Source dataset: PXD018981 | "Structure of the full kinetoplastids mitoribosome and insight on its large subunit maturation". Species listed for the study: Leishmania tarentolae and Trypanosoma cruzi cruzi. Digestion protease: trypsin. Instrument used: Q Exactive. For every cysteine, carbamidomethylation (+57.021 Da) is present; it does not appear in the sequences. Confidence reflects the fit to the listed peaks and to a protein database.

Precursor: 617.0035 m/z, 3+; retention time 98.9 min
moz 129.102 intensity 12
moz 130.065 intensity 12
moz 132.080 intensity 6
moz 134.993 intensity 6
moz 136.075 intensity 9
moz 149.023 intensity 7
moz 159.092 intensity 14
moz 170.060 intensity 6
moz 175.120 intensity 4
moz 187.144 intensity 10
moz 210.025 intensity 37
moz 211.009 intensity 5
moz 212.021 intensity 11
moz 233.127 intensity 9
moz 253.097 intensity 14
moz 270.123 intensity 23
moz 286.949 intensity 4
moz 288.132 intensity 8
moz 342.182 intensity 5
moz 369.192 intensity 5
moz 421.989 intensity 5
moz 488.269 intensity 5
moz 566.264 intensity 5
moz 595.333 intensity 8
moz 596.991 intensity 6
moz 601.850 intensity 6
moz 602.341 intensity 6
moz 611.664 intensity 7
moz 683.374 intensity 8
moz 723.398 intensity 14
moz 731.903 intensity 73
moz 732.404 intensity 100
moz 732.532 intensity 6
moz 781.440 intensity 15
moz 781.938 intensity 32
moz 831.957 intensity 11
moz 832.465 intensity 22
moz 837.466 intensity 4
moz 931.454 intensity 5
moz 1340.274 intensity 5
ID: WTVPYTALKDRETLR (90%)
Formula: C84H133N23O24
Precursor mass error: -0.4 ppm
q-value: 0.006
Residues the ladder does not order: T6-L14
Ions assigned: {"imm. Y": 136.075, "imm. W": 159.092, "y1": 175.120, "b2-H2O": 270.123, "b2": 288.132, "b3-H2O": 369.192, "y12³⁺": 488.269, "y10²⁺": 601.850, "y11²⁺": 683.374, "y12-NH3²⁺": 723.398, "y12²⁺": 731.903, "y12²⁺+i": 732.404, "y13²⁺": 781.440, "y14²⁺": 831.957, "y14²⁺+i": 832.465}